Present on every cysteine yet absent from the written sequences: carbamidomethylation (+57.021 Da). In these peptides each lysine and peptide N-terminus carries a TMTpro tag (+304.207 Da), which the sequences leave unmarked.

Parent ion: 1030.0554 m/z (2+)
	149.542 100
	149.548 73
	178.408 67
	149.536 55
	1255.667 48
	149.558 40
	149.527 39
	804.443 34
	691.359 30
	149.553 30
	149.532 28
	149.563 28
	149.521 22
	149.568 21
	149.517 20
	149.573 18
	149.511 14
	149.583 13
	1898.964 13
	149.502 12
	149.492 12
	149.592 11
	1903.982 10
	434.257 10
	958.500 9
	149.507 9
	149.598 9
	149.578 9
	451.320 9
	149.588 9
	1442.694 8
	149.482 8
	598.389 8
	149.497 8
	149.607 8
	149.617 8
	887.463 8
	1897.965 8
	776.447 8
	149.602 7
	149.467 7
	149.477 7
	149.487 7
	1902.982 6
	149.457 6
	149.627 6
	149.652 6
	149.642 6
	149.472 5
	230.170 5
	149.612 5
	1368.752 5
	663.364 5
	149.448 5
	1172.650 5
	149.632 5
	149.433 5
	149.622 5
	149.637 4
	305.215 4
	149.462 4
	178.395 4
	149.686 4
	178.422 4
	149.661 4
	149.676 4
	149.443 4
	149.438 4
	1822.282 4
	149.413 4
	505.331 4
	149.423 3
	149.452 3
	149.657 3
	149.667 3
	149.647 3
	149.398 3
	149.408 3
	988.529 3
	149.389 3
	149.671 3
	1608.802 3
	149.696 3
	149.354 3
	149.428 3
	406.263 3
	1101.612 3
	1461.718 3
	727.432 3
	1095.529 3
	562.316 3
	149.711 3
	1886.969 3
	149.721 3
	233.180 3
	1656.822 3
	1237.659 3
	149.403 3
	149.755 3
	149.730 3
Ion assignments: 451.32: y1, 598.39: y2, 727.43: y3, 887.46: y4, 958.50: y5, 1255.67: y8, 1368.75: y9, 434.26: b1, 562.32: b2, 691.36: b3, 804.44: b4, 988.53: b6, 1101.61: b7, 1172.65: b8, 1461.72: b10, 1608.80: b11, 1237.66: y8-H2O, 406.26: a1, 663.36: a3, 776.45: a4, 305.22: cleaved tag
Best candidate: EQEIPSLACEFK
Match confidence: 0.99
Monoisotopic mass: 2058.0953 Da | Precursor error: +0.5 ppm | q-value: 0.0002 | From protein: Ectopic P granules protein 5 homolog (EPG5, Q9HCE0) | Organism: Homo sapiens | Residues whose order the peaks leave open: P5-S6

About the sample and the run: The material is from Homo sapiens. Sample conditions: strain: HCT116; material: cell lysate; extract: soluble fraction after 48-58 °C heat gradient; multiplexed treatments: water control, O-acetyl-ADP-ribose, ADP-ribose, nicotinamide, NAD, AMP (1 mM each). The proteins had been digested by trypsin. MS/MS on Orbitrap Fusion Lumos, fragmentation by HCD.